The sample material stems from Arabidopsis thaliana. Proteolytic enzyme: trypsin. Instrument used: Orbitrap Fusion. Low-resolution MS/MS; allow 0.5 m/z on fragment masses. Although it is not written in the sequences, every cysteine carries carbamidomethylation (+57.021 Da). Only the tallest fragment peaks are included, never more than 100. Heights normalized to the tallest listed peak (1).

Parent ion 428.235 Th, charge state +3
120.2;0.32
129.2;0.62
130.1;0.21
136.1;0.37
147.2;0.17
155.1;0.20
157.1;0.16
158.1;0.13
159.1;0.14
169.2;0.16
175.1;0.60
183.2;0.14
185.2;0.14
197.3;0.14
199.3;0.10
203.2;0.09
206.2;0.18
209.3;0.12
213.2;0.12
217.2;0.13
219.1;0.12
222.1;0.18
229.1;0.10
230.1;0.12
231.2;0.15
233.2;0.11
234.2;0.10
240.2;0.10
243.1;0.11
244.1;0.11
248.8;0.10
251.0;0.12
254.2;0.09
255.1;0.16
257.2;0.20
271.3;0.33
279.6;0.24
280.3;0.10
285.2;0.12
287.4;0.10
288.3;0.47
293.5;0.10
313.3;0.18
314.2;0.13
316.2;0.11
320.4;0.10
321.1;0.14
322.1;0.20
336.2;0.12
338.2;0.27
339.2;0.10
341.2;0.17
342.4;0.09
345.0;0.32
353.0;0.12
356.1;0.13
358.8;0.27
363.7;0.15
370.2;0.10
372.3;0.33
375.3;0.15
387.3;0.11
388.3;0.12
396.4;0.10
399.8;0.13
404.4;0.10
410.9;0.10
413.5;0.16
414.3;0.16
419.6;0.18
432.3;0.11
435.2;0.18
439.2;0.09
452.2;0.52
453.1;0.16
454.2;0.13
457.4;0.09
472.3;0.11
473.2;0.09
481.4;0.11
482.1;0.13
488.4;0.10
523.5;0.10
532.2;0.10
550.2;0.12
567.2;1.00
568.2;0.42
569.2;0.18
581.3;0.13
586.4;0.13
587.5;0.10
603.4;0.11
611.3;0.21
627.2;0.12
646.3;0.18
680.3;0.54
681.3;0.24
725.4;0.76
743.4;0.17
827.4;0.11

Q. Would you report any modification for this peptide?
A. No modification to report.

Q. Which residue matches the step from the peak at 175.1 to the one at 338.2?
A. The interval measures 163.1 and matches tyrosine (Y), residue mass 163.1.

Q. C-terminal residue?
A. Arginine, written R.

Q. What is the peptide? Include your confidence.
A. {"KKQAFLDNYR": 0.99}

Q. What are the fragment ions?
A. 567.2 is y4+; 129.2 is b2++; 175.1 is y1+; 680.3 is y5+; 452.2 is y3+; 568.2 is y4+ 13C; 136.1 is immonium Y; 120.2 is immonium F; 338.2 is y2+; 358.8 is b6++; 681.3 is y5+ 13C; 257.2 is b2+; 435.2 is y3-NH3+; 414.3 is y6++; 453.1 is y3+ 13C; 157.1 is y1-H2O+; 321.1 is y2-NH3+; 550.2 is y4-NH3+; 827.4 is y6+; 603.4 is b5+; 439.2 is b4-NH3+

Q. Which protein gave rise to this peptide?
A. Tubulin gamma-2 chain (TUBG2, P38558), residues 402 to 411 (shared; other genes: 2).

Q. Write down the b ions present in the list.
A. b2, b5 and b6.

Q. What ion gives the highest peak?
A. The ion observed at m/z 567.2 is y4+. It represents the last 4 residues (DNYR), charge 1+.